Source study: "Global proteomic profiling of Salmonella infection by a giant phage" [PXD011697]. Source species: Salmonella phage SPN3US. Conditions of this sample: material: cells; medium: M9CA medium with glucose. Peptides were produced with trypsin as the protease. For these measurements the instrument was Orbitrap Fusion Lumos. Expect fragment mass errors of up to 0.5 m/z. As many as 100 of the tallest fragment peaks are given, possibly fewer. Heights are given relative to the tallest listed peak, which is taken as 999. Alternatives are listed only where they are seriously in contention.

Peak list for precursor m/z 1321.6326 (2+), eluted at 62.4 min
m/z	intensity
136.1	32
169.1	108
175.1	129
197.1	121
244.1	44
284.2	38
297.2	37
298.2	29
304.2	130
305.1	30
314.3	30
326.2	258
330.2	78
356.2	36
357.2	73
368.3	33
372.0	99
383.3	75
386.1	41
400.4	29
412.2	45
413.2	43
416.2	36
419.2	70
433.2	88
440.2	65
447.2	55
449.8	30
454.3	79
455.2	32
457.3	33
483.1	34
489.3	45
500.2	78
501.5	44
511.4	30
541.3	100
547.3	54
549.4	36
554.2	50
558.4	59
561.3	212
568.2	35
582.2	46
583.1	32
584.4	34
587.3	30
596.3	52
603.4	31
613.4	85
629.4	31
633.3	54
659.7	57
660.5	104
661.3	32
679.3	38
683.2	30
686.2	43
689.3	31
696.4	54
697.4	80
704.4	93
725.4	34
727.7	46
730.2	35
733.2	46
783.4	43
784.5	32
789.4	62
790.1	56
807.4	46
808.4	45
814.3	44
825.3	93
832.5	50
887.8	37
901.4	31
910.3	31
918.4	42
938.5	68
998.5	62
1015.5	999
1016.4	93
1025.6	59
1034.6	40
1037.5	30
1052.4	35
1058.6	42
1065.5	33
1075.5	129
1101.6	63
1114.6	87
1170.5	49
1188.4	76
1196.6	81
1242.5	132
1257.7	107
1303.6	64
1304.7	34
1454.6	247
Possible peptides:
1. YSPVEGAGANELPDQVPEEVKEER (confidence 0.99)
Modified residues: none
Monoisotopic mass: 2641.2508 Da
Precursor error: -0.0 ppm
Matched intensity: 45%
Cleavages seen: 16 of 23
Observed mass: 2641.251 Da
Order taken from the database: Y1-S2, P3-V4, E5-G6, G8-A9, N10-E11, P13-D14, P17-E18
Peaks accounted for:
175.1 y1
304.2 y2
433.2 y3
561.3 y4
660.5 y5
789.4 y6
1015.5 y8
1114.6 y9
1242.5 y10
1454.6 y12
1196.6 y22 2+
447.2 b4
633.3 b6
704.4 b7
832.5 b9
1075.5 b11
416.2 y3-NH3
901.4 y7-NH3
998.5 y8-NH3
814.3 b9-H2O
1058.6 b11-NH3
1170.5 b12-H2O
419.2 a4
1257.7 a13
1016.4 y8 isotope